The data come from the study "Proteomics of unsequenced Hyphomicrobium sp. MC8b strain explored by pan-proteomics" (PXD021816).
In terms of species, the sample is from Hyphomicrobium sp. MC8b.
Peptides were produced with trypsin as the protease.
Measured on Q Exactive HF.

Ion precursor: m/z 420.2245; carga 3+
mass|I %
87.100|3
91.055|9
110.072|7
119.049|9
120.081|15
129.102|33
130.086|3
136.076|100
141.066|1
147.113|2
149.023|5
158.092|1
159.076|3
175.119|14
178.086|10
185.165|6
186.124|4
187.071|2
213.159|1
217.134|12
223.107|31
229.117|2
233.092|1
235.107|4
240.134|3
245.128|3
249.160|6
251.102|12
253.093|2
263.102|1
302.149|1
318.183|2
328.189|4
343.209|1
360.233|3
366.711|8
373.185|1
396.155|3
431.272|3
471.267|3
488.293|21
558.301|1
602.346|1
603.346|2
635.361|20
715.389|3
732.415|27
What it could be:
#1 YSYIPFGAGKR: firm
Modifications: none
Calculated mass: 1257.6506 Da
Precursor mass error: +0.8 ppm
Cleavages seen: 7 of 10
Protein: Cytochrome P450 (SAMN04488557_2831, A0A1I7NQ83)
Residues whose order the peaks leave open: Y1-S2, Y3-I4, G9-K10
Interpreted peaks: imm(Y) at 136.076 | a2 at 223.107 | y7 at 732.415 | y5 at 488.293 | y6 at 635.361 | imm(F) at 120.081 | y1 at 175.119 | b2 at 251.102 | internal PF-28 at 217.134 | y7(2+) at 366.711 | internal GK at 186.124 | y4 at 431.272 | y3 at 360.233 | b3-18 at 396.155 | y7-17 at 715.389 | internal PF at 245.128 | y5-17 at 471.267 | y6(2+) at 318.183 | internal PFGAGK at 558.301 | y1-17 at 158.092 | internal PFG at 302.149 | b2-18 at 233.092 | y3-17 at 343.209 | internal PFGA at 373.185